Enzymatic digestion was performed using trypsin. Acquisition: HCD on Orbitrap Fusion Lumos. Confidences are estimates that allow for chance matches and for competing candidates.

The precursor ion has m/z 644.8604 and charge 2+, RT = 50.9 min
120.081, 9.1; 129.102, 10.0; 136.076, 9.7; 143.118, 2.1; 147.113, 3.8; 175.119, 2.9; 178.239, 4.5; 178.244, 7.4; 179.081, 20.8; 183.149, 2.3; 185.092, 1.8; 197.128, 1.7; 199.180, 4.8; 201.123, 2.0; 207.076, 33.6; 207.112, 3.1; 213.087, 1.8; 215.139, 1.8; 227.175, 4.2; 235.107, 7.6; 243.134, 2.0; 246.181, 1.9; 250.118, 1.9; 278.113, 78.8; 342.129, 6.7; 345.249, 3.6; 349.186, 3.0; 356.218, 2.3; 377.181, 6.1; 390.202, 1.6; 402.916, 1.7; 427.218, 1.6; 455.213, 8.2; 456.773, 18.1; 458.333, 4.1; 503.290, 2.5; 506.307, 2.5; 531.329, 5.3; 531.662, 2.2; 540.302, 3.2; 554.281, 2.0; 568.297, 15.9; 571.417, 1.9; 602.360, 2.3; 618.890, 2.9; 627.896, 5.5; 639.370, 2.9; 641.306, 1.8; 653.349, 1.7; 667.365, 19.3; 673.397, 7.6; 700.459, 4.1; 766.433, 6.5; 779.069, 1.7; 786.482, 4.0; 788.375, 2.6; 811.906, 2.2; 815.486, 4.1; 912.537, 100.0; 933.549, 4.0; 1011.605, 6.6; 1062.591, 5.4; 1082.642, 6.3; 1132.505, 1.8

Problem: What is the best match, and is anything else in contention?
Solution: (+43.01)-YAVPDEILVVK
Match confidence: high, 85%

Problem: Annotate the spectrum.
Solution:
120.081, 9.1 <?>; 129.102, 10.0 <y(1)-18>; 136.076, 9.7 <imm Y>; 143.118, 2.1 <?>; 147.113, 3.8 <y(1)>; 175.119, 2.9 <?>; 178.239, 4.5 <?>; 178.244, 7.4 <?>; 179.081, 20.8 <a(1)>; 183.149, 2.3 <?>; 185.092, 1.8 <PD-28 internal>; 197.128, 1.7 <VP internal>; 199.180, 4.8 <IL-28 internal>; 201.123, 2.0 <?>; 207.076, 33.6 <b(1)>; 207.112, 3.1 <?>; 213.087, 1.8 <PD internal>; 215.139, 1.8 <EI-28 internal>; 227.175, 4.2 <IL internal>; 235.107, 7.6 <?>; 243.134, 2.0 <EI internal>; 246.181, 1.9 <y(2)>; 250.118, 1.9 <a(2)>; 278.113, 78.8 <b(2)>; 342.129, 6.7 <PDE internal>; 345.249, 3.6 <y(3)>; 349.186, 3.0 <a(3)>; 356.218, 2.3 <EIL internal>; 377.181, 6.1 <b(3)>; 390.202, 1.6 <?>; 402.916, 1.7 <?>; 427.218, 1.6 <?>; 455.213, 8.2 <PDEI internal>; 456.773, 18.1 <y(8)^2>; 458.333, 4.1 <y(4)>; 503.290, 2.5 <?>; 506.307, 2.5 <y(9)^2>; 531.329, 5.3 <?>; 531.662, 2.2 <?>; 540.302, 3.2 <?>; 554.281, 2.0 <?>; 568.297, 15.9 <PDEIL internal>; 571.417, 1.9 <y(5)>; 602.360, 2.3 <?>; 618.890, 2.9 <?>; 627.896, 5.5 <?>; 639.370, 2.9 <?>; 641.306, 1.8 <?>; 653.349, 1.7 <?>; 667.365, 19.3 <PDEILV internal>; 673.397, 7.6 <?>; 700.459, 4.1 <y(6)>; 766.433, 6.5 <?>; 779.069, 1.7 <?>; 786.482, 4.0 <?>; 788.375, 2.6 <?>; 811.906, 2.2 <?>; 815.486, 4.1 <y(7)>; 912.537, 100.0 <y(8)>; 933.549, 4.0 <?>; 1011.605, 6.6 <y(9)>; 1062.591, 5.4 <?>; 1082.642, 6.3 <y(10)>; 1132.505, 1.8 <?>

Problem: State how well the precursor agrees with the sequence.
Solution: The deviation from the calculated m/z of 644.8610 is -0.9 ppm.

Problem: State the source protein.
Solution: Acetyl-coenzyme A synthetase 2-like, mitochondrial (ACSS1, Q9NUB1), residues 623 to 633.

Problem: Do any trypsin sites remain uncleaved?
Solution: None present.